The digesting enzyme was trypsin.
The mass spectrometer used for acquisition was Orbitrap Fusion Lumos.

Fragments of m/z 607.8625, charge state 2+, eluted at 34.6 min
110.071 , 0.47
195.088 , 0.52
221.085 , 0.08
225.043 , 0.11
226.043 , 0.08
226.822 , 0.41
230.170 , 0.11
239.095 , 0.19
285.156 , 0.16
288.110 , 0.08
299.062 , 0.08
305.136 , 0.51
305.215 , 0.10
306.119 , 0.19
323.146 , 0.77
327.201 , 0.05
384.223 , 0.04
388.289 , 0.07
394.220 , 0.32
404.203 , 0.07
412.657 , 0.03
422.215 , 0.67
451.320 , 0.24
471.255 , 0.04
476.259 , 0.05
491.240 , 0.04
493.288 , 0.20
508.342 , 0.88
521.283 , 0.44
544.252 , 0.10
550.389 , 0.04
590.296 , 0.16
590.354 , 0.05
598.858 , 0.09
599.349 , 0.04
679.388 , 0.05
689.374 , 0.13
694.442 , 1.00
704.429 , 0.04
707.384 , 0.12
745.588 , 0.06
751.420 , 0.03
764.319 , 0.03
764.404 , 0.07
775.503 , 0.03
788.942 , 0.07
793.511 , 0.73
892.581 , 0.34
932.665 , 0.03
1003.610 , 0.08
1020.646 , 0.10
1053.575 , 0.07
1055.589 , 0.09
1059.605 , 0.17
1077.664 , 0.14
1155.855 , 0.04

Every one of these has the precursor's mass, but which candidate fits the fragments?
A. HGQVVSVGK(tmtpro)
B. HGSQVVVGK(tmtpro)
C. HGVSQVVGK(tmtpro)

Candidate A: HGQVVSVGK(tmtpro). Number of matched b and y ions: 13 for A, 7 for B and 7 for C.

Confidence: very strong
Peak annotations: 110.071 = H immonium; 195.088 = b2; 285.156 = int. GQV; 305.136 = b3-H2O; 305.215 = tag ion; 306.119 = b3-NH3; 323.146 = b3; 327.201 = int. QVV; 384.223 = int. GQVV; 394.220 = a4; 404.203 = b4-H2O; 422.215 = b4; 451.320 = y1; 493.288 = a5; 508.342 = y2; 521.283 = b5; 598.858 = precursor-H2O^2+; 599.349 = precursor-NH3^2+; 679.388 = a7; 689.374 = b7-H2O; 694.442 = y4; 707.384 = b7; 764.404 = b8; 775.503 = y5-H2O; 793.511 = y5; 892.581 = y6; 1003.610 = y7-NH3; 1020.646 = y7; 1077.664 = y8